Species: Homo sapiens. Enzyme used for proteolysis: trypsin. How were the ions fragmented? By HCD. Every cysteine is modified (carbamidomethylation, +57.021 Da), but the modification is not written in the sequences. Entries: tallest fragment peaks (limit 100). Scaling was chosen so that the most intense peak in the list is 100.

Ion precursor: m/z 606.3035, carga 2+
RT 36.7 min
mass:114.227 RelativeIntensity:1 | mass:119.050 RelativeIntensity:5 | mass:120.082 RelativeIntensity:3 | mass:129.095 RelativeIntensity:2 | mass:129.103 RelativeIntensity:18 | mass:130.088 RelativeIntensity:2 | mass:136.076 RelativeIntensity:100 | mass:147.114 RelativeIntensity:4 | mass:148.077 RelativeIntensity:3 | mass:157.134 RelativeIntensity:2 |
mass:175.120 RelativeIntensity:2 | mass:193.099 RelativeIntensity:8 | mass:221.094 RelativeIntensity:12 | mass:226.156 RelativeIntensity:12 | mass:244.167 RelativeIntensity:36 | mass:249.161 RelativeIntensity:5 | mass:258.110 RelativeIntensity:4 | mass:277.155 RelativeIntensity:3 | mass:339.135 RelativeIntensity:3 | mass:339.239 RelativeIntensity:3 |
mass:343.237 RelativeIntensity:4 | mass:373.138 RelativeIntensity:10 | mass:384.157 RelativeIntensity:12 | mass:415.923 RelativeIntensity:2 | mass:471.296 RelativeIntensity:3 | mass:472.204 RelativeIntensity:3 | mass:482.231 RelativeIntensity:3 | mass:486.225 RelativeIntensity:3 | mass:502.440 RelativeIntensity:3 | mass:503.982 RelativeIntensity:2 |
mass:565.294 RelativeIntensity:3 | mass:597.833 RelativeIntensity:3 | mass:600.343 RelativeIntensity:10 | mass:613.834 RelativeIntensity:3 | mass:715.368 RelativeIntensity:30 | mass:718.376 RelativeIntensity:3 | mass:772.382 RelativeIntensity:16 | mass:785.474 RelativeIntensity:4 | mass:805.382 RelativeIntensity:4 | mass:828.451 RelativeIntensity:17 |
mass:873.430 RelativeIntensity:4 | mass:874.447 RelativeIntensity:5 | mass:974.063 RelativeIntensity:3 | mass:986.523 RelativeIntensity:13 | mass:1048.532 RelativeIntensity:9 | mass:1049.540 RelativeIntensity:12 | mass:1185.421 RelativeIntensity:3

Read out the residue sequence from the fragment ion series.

Given a precursor m/z of 606.3035 and a charge of 2+, the neutral mass equals 1210.592 Da.

Stepping through the y ions from the C-terminus, beginning from water plus a proton (19.018):
y1 147.114: +128.096 = K
y2 244.167: +97.053 = P
y3 343.237: +99.070 = V
y4 471.296: +128.059 = Q
y5 600.343: +129.047 = E
y6 715.368: +115.025 = a mass that would fit D
y7 828.451: +113.083 = L/I
y9 1048.532: +220.081 = a mass that would fit G + Y
Difference between MH+ and the last y ion: 163.07 = Y

The b ladder begins at 1.007 (a proton) and is read from the N-terminus:
b2 221.094: +220.087 = a mass that would fit G + Y
b3 384.157: +163.063 = Y

Given the precursor mass, the b ion at 221.094 and the y ion at 1048.532 break bonds that are 57.02 apart: G

Together the steps give YGYL(115.025 Da)EQVPK, with each open stretch written as its mass. Each L may be isoleucine.

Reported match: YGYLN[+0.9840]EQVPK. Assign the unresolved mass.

Gap 115.025 -> N[+0.9840] (115.027)
The peptide's calculated mass is 1210.587 Da.

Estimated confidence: almost certain
Fragment annotation:
y1-18 129.103
y1-17 130.088
Imm-Y 136.076
y1 147.114
a2 193.099
b2 221.094
y2-18 226.156
y2 244.167
YL-28 internal 249.161
EQ internal 258.110
YL internal 277.155
y3 343.237
N[+0.9840]EQ internal 373.138
b3 384.157
y4 471.296
N[+0.9840]EQV internal 472.204
LN[+0.9840]EQ internal 486.225
y5 600.343
y6 715.368
y7 828.451
y9 1048.532